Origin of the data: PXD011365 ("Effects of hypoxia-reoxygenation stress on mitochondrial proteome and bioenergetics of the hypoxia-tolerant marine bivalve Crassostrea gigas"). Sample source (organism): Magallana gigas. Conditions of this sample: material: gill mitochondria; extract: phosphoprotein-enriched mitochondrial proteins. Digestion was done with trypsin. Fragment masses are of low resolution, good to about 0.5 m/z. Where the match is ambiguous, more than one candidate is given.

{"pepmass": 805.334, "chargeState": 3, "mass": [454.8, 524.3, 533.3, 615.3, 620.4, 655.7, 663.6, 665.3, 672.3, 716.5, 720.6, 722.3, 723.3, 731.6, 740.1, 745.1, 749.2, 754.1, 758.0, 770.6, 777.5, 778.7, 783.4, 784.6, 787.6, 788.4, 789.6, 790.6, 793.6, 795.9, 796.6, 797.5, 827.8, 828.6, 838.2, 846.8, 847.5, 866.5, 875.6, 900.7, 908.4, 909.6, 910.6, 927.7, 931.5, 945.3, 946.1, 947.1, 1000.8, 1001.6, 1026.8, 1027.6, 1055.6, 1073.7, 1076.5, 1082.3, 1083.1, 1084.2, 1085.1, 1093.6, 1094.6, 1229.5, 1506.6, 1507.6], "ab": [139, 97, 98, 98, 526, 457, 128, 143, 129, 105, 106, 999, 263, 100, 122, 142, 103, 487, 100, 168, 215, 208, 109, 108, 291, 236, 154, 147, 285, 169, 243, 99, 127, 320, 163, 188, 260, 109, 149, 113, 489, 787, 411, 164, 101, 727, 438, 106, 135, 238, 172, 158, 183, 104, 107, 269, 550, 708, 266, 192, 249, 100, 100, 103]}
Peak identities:
454.8,y8(2+) or b7(2+)
615.3,b10(2+)
665.3,y6
672.3,b11(2+)
722.3,y7
723.3,y7+i
745.1,b12-H2O(2+) or y13-H2O(2+)
754.1,y13(2+) or b12(2+)
846.8,b13(2+)
866.5,b14-H2O(2+)
875.6,b14(2+)
908.4,y8 or b7
927.7,y16(2+)
1000.8,y17(2+)
1229.5,b10
1506.6,y13 or b12
Top hit: SYYFDMTHLANYWGC(cam)DGSAR (99%)
PTMs: carbamidomethylation on C15
Calculated monoisotopic mass: 2412.9892 Da
Cleavages seen: 6 of 19
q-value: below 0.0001
Precursor neutral mass: 2412.980 Da
Order not fixed by the main ion series: S1-Y3, D5-A10, Y12-W13, C15-R20